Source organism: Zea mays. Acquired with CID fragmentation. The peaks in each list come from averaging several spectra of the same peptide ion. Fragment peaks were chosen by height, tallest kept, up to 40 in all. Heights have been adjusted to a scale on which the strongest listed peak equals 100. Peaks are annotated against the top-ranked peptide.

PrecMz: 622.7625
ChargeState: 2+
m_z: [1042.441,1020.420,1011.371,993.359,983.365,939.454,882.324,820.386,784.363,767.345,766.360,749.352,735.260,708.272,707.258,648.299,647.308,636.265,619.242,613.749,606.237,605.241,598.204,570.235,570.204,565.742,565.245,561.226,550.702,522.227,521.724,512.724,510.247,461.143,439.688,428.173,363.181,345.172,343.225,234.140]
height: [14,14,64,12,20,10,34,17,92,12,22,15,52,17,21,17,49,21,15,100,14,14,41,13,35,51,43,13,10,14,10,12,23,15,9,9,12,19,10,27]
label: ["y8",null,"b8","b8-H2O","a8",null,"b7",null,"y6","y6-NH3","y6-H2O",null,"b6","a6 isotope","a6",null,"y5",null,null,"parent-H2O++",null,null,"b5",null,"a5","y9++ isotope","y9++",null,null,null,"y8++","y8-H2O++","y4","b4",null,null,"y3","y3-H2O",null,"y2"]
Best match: DSEEHHFESK
Reliability: 99%
Calculated mass: 1243.5105 Da; Backbone bonds with an ion: 7 of 9; Protein match: Eukaryotic translation initiation factor 5A (TIF5A, P80639); Residues: 3-12; Organism: Zea mays; Order not fixed by the main ion series: S9-K10